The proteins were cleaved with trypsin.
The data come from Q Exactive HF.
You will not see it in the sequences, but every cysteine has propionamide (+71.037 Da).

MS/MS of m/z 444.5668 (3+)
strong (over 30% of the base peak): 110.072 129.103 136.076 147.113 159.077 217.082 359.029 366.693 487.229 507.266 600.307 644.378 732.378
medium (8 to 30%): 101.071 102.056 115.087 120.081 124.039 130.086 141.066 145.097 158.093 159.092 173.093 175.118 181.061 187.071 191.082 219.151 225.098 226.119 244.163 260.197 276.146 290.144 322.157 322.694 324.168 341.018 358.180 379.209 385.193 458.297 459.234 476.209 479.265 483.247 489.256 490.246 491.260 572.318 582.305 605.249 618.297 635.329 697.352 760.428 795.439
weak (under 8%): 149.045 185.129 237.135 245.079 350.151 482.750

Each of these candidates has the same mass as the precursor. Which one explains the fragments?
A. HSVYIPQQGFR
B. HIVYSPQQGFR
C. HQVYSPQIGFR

A = HSVYIPQQGFR.

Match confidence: very strong
Assigned peaks: Q immonium = 101.071; H immonium = 110.072; F immonium = 120.081; Y immonium = 136.076; y1-NH3 = 158.093; y1 = 175.118; b2 = 225.098; PQ internal = 226.119; b3 = 324.168; y6-NH3^2+ = 358.180; y6^2+ = 366.693; y3 = 379.209; a4 = 459.234; b4 = 487.229; y4-H2O = 489.256; y4-NH3 = 490.246; y4 = 507.266; a5 = 572.318; b5-H2O = 582.305; b5 = 600.307; y5-NH3 = 618.297; y5 = 635.329; y6 = 732.378